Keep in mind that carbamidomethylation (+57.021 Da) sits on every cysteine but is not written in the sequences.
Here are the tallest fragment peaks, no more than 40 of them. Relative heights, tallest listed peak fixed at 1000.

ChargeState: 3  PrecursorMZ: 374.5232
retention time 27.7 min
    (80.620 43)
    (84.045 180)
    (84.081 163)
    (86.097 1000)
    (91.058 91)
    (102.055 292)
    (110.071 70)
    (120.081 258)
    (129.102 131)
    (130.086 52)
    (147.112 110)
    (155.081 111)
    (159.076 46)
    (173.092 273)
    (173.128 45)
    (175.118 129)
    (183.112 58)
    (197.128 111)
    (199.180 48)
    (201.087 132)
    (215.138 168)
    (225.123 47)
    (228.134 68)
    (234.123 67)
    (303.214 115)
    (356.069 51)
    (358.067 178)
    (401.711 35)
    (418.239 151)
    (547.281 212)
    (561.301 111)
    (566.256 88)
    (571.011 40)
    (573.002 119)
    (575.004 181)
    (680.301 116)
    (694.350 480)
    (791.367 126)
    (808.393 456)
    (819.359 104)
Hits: {"AEINFEDRK": "99%"}
Mods: none; Calculated mass: 1120.5513 Da; Mass error: -3.1 ppm; Bonds covered: 7 of 8; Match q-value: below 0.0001
Matched peaks:
    (80.620 43) = unassigned
    (84.045 180) = immonium E-H2O
    (84.081 163) = immonium K-NH3
    (86.097 1000) = immonium L/I
    (91.058 91) = unassigned
    (102.055 292) = immonium E
    (110.071 70) = unassigned
    (120.081 258) = immonium F
    (129.102 131) = y1-H2O
    (130.086 52) = y1-NH3
    (147.112 110) = y1
    (155.081 111) = unassigned
    (159.076 46) = unassigned
    (173.092 273) = a2
    (173.128 45) = unassigned
    (175.118 129) = unassigned
    (183.112 58) = unassigned
    (197.128 111) = unassigned
    (199.180 48) = unassigned
    (201.087 132) = b2
    (215.138 168) = unassigned
    (225.123 47) = unassigned
    (228.134 68) = int. IN
    (234.123 67) = unassigned
    (303.214 115) = y2
    (356.069 51) = unassigned
    (358.067 178) = unassigned
    (401.711 35) = unassigned
    (418.239 151) = y3
    (547.281 212) = y4
    (561.301 111) = unassigned
    (566.256 88) = unassigned
    (571.011 40) = unassigned
    (573.002 119) = unassigned
    (575.004 181) = unassigned
    (680.301 116) = unassigned
    (694.350 480) = y5
    (791.367 126) = y6-NH3
    (808.393 456) = y6
    (819.359 104) = b7

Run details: Species of origin: Schistosoma mansoni. Sample details: material: esophageal fragment of adult worm; time: adult, 45 days after mouse infection. The peptides come from proteins digested with trypsin. Measurements were performed with Q Exactive HF as the instrument.